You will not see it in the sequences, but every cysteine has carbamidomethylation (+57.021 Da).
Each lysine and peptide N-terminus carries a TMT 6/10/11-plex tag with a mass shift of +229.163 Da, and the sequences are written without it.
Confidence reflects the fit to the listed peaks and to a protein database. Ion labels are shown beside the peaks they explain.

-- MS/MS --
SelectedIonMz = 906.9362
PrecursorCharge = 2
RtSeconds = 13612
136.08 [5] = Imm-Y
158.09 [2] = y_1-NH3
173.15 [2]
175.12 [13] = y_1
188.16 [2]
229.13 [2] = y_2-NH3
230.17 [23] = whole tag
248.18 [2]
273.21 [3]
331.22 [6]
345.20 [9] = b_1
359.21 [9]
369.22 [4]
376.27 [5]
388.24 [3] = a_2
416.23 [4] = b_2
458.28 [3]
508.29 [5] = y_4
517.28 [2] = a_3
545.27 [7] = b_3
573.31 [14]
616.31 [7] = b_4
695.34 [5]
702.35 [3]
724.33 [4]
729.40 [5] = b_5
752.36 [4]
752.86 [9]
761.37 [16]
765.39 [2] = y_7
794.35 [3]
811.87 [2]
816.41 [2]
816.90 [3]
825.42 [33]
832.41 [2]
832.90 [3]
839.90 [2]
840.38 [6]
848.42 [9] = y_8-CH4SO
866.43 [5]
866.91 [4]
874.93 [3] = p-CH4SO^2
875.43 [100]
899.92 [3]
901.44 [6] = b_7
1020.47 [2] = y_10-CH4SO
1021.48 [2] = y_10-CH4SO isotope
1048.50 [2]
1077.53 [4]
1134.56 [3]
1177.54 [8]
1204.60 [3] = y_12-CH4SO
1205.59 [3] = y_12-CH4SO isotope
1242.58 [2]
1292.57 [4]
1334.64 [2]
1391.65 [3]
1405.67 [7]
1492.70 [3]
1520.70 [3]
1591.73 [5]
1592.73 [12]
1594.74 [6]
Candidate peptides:
1. DAEALGDM(+15.99)AGEYVAR (prob. 0.99)
Monoisotopic mass: 1811.8563 Da | Error: +0.9 ppm | Source protein: Centrosomal protein of 104 kDa (CHLRE_10g431150v5, A0A2K3D9W0) | Species: Chlamydomonas reinhardtii | Neutral mass: 1811.858 Da | Residues the ladder does not order: G6-D7, A9-E11, Y12-A14

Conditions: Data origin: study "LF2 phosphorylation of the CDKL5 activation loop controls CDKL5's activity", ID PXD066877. Sample origin: Chlamydomonas reinhardtii. Sample conditions: method: TMT 6-plex, Q Exactive Plus. Digested with trypsin. The fragments were produced by HCD.